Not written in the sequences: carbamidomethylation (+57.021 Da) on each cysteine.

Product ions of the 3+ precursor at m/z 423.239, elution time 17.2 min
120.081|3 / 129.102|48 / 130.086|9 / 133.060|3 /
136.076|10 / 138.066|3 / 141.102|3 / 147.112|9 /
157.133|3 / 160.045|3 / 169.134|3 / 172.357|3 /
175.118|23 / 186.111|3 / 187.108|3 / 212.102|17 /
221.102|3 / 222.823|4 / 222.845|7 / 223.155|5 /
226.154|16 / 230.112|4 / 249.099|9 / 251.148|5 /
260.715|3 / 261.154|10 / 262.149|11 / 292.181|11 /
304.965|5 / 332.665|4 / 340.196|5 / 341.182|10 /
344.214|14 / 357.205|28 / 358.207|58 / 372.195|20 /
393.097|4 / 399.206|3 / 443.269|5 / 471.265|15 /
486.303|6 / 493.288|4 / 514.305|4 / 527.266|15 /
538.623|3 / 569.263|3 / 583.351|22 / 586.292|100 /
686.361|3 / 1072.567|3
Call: RAGSVDVPKPNK - 99%
Mods: none | Calculated mass: 1266.7044 Da | Bond coverage: 8 of 11
Peak labels: 147.112 [y1+]; 261.154 [y2+]; 358.207 [y3+]; 486.303 [y4+]; 583.351 [y5+]; 292.181 [y5++]; 372.195 [b4+]; 471.265 [b5+]; 586.292 [b6+]; 129.102 [y1-H2O+]; 130.086 [y1-NH3+]; 340.196 [y3-H2O+]; 341.182 [y3-NH3+]; 569.263 [b6-NH3+]; 443.269 [a5+]; 187.108 [int(SV)]; 212.102 [int(PN)]; 226.154 [int(PK)]

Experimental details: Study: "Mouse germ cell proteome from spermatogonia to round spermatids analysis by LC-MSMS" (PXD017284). Source organism: Mus musculus. The peptides result from digestion with trypsin. Instrument = Q Exactive HF; fragmentation = HCD.